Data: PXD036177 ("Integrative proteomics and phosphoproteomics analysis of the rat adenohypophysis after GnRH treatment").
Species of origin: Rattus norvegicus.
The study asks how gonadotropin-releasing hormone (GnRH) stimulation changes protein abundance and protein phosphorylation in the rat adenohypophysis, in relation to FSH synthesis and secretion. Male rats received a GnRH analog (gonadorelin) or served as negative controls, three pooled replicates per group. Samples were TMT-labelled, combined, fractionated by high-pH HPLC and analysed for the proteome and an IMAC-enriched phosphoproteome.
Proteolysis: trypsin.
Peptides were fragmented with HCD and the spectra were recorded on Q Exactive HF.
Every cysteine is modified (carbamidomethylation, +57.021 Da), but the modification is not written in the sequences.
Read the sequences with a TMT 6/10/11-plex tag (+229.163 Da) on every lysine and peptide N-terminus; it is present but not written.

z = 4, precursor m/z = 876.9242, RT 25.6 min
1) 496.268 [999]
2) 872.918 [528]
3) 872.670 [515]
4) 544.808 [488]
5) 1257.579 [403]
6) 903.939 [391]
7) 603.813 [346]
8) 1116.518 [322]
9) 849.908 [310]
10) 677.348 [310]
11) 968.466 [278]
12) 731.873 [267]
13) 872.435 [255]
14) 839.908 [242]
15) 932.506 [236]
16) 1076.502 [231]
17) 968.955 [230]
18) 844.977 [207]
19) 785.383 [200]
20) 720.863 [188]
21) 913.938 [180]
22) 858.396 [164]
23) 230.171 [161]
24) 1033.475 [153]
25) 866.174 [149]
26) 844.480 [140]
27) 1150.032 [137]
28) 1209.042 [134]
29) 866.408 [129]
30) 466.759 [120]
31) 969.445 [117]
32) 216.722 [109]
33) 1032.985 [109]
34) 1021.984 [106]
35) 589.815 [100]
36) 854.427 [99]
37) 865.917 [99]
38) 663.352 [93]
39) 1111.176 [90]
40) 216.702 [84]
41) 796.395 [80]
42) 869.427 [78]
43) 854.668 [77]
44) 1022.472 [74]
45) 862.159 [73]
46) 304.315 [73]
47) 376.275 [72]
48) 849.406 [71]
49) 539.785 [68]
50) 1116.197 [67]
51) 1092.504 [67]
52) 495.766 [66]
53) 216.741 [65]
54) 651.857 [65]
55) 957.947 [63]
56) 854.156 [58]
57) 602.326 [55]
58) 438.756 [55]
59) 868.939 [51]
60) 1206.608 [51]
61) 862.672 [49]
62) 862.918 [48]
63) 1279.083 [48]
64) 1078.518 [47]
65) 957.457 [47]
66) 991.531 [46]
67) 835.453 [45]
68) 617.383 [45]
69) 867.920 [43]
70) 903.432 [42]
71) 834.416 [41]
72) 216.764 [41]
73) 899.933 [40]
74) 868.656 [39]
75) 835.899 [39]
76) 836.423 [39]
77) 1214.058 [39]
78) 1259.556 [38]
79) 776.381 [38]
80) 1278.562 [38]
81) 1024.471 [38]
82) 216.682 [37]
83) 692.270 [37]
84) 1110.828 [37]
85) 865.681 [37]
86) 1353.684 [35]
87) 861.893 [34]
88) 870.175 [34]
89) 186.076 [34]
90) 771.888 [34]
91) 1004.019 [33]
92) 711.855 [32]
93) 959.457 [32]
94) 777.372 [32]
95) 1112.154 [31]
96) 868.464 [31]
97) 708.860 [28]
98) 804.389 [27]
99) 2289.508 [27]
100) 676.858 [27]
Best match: CKEDSQFSEEGASECVDRPPCTTK
Estimated confidence: 99%
Molecular formula: C136[13C]12H237N36[15N]3O52S3; Precursor mass error: +2.9 ppm; Explained intensity: 64%; Backbone bonds with an ion: 17 of 23; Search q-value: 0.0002; Precursor neutral mass: 3503.668 Da; Order not shown by the fragments: C1-E3, G11-A12, P20-T23
Assignments: whole tag (230.171), y1 (376.275), b3 2+ (438.756), y6 2+ (466.759), b4 2+ (496.268), b5 2+ (539.785), y7 2+ (544.808), y8 2+ (602.326), b6 2+ (603.813), y9 2+ (651.857), b7 2+ (677.348), b8-H2O 2+ (711.855), b8 2+ (720.863), y10 2+ (731.873), b9-H2O 2+ (776.381), b9 2+ (785.383), y11 2+ (796.395), y5 (835.453), y12 2+ (839.908), b10 2+ (849.908), b18 3+ (858.396), p-NH3 4+ (872.670), p-NH3 4+ M+1 (872.918), y14 2+ (903.939), b12 2+ (913.938), y6 (932.506), b13 2+ (957.457), y15-H2O 2+ (959.457), y15 2+ (968.466), b4 (991.531), b14 2+ (1021.984), y16-NH3 2+ (1024.471), y16 2+ (1032.985), y17 2+ (1076.502), y18 2+ (1150.032), b6 (1206.608), b17 2+ (1209.042), y19 2+ (1214.058), y20 2+ (1257.579), b18-NH3 2+ (1278.562), b7 (1353.684)